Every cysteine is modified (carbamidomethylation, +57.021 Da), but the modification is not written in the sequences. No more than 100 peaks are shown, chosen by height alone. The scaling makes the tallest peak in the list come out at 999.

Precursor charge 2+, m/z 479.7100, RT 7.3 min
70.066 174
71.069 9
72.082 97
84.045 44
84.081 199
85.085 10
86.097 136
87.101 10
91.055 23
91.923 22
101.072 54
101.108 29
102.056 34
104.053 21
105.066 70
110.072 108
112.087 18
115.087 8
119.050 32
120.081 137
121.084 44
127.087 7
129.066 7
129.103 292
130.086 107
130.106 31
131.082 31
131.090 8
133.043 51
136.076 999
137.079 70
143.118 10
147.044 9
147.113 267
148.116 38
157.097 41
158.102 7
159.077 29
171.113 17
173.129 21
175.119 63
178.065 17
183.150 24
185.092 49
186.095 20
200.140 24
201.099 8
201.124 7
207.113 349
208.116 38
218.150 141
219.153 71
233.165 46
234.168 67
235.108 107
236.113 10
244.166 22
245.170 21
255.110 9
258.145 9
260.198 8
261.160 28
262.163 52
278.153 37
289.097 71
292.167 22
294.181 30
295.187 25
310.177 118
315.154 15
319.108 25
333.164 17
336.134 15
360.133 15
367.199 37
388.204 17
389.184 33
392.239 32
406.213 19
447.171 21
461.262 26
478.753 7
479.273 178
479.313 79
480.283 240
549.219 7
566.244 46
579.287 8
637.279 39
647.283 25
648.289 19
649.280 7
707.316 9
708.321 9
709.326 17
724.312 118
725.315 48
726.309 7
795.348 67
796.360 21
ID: YASACQMK 0.99
Monoisotopic mass: 957.4048 Da | Error: +0.7 ppm | Explained intensity: 55% | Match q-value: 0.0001 | Protein: Cation-independent mannose-6-phosphate receptor (Igf2r, Q07113) | Protein positions: 819-826 | Observed mass: 957.405 Da
Identified fragments: 84.045 [Imm-Q-NH3] | 84.081 [Imm-K-NH3] | 85.085 [Imm-K-NH3 isotope] | 101.072 [Imm-Q] | 101.108 [Imm-K] | 104.053 [Imm-M] | 129.103 [y1-H2O] | 130.086 [y1-NH3] | 130.106 [y1-H2O isotope] | 131.082 [internal AS-CO] | 131.090 [y1-NH3 isotope] | 133.043 [Imm-C(cam)] | 136.076 [Imm-Y] | 137.079 [Imm-Y isotope] | 147.113 [y1] | 148.116 [y1 isotope] | 159.077 [internal AS] | 207.113 [a2] | 208.116 [a2 isotope] | 235.108 [b2] | 236.113 [b2 isotope] | 278.153 [y2] | 289.097 [internal CQ] | 319.108 [internal SAC] | 360.133 [internal ACQ] | 388.204 [y3-H2O] | 389.184 [y3-NH3] | 406.213 [y3] | 549.219 [y4-NH3] | 566.244 [y4] | 637.279 [y5] | 724.312 [y6] | 725.315 [y6 isotope] | 795.348 [y7]

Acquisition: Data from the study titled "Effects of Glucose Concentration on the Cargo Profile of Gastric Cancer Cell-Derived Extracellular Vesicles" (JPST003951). The sample originates from Mus musculus. Experimental condition: strain: GAN-KP gastric cancer cells; material: extracellular vesicles from conditioned medium. Digested with trypsin. Spectra were acquired on Q Exactive.